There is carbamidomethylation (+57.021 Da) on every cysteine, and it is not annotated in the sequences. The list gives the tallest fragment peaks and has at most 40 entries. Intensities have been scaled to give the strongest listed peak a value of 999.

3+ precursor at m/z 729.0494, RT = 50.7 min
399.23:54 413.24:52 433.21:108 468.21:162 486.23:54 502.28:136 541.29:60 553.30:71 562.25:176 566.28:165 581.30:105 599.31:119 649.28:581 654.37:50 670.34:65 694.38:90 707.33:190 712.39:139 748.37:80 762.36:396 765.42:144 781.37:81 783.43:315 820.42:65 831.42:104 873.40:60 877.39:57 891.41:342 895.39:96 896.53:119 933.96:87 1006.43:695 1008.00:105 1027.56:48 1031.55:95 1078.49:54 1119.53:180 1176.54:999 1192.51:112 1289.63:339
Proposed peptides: {"ELQDIIAILGLDELSEE(me)DR": "55%", "ELQDIIAILGLDELSEED(me)R": "25%", "ELQDIIAILGLDELSEEDR(me)": "5%", "another sequence or form": "15%"}
Source protein: ATP synthase subunit beta, chloroplastic (atpB, P19366)
Position in protein: 400-418
Organism: Arabidopsis thaliana
Measured neutral mass: 2184.126 Da
Fragment assignments, assuming the first:
internal-DIIA: 413.24
y3: 433.21
b4-H2O: 468.21
b4: 486.23
y4: 562.25
b5-H2O: 581.30
b5: 599.31
y5: 649.28
b6-H2O: 694.38
b6: 712.39
y6: 762.36
b7-H2O: 765.42
b7: 783.43
y7-H2O: 873.40
y7: 891.41
b8: 896.53
y8: 1006.43
y9: 1119.53
y10: 1176.54
y11: 1289.63

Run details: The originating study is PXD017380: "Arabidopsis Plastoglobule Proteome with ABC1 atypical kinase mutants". Derived from Arabidopsis thaliana. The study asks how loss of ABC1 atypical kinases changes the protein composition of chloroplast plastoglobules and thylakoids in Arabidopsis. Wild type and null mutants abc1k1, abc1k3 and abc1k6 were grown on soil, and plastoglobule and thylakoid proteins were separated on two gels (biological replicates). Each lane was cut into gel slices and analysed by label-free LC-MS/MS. Protein digestion was performed with trypsin. Measured on Q Exactive.